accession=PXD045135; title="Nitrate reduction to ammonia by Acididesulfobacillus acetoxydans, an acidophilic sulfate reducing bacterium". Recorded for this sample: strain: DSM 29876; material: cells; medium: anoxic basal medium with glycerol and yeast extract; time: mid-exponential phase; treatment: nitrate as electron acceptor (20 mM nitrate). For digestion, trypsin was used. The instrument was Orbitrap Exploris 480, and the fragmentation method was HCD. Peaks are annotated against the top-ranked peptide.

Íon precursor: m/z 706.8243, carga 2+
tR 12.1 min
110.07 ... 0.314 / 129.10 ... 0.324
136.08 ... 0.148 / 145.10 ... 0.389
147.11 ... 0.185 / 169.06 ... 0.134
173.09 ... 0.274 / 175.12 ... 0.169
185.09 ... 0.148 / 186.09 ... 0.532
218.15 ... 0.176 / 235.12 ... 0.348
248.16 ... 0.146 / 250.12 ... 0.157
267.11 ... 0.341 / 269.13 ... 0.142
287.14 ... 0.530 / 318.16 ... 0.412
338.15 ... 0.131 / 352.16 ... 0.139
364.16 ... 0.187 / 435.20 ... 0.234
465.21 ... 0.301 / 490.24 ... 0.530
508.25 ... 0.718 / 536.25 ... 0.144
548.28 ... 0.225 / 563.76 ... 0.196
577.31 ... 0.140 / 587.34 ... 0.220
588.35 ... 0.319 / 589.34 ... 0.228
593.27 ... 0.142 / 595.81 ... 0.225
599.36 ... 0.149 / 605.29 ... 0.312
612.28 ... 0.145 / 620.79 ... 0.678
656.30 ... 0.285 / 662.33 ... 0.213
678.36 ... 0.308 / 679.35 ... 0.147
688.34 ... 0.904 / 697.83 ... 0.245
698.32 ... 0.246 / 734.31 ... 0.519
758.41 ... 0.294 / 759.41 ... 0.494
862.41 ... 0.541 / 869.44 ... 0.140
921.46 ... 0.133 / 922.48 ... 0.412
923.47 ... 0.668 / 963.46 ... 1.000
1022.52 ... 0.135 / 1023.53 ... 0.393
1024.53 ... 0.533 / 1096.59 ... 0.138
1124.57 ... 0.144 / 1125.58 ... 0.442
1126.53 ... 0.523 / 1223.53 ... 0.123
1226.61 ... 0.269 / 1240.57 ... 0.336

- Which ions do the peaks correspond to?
  175.12,y1
490.24,y3
734.31,y5
862.41,y6
963.46,y7
1126.53,y8
563.76,y8(2+)
1240.57,y9
620.79,y9(2+)
656.30,y10(2+)
173.09,b2
287.14,b3
679.35,b6
1223.53,y9-17
612.28,y9-17(2+)
269.13,b3-18
662.33,b6-17
145.10,a2
697.83,p-18(2+)
698.32,p-17(2+)
136.08,imm(Y)

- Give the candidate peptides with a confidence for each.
  TANYTKEDWER
Confidence: probable, 90%

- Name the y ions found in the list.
  y1, y3, y5, y6, y7, y8, y9 and y10.

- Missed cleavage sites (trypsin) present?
  1 found, after K6.

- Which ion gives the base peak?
  At m/z 963.46 the ion is y7, which denotes the last 7 residues (TKEDWER), charge 1+.